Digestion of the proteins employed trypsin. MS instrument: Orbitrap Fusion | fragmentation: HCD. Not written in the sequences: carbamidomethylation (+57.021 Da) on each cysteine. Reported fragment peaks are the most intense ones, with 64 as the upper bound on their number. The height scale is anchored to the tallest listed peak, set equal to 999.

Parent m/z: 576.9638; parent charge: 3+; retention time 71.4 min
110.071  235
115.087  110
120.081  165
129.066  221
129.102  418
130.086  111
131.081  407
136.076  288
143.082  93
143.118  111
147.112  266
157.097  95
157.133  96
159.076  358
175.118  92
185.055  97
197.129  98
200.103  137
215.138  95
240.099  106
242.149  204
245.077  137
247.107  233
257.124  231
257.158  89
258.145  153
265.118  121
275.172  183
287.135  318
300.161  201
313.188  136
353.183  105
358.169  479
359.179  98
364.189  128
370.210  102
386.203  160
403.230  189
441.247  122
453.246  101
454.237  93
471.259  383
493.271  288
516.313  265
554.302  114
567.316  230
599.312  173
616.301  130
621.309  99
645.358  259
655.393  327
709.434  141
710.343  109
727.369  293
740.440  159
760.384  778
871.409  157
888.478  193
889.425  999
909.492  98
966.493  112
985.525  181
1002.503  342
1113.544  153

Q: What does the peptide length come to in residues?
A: Peptide length = 15 residues.

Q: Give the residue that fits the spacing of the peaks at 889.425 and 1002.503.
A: A gap of 113.078 fits leucine or isoleucine (L/I), residue mass 113.084.

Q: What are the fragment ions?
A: 147.112 (y1), 275.172 (y2), 403.230 (y3), 516.313 (y4), 645.358 (y5), 760.384 (y6), 889.425 (y7), 1002.503 (y8), 159.076 (b2), 287.135 (b3), 358.169 (b4), 471.259 (b5), 599.312 (b6), 727.369 (b7), 129.102 (y1-H2O), 130.086 (y1-NH3), 257.158 (y2-H2O), 258.145 (y2-NH3), 386.203 (y3-NH3), 871.409 (y7-H2O), 1113.544 (y9-NH3), 621.309 (y10-NH3++), 453.246 (b5-H2O), 454.237 (b5-NH3), 710.343 (b7-NH3), 131.081 (a2), 200.103 (int. AQ), 242.149 (int. LQ), 245.077 (int. ED), 257.124 (int. QQ), 313.188 (int. QAL), 370.210 (int. LQQ), 441.247 (int. QALQ)

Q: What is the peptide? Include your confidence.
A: SAQALQQLEDELQQK
Match probability: 99%

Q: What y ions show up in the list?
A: y1, y2, y3, y4, y5, y6, y7 and y8.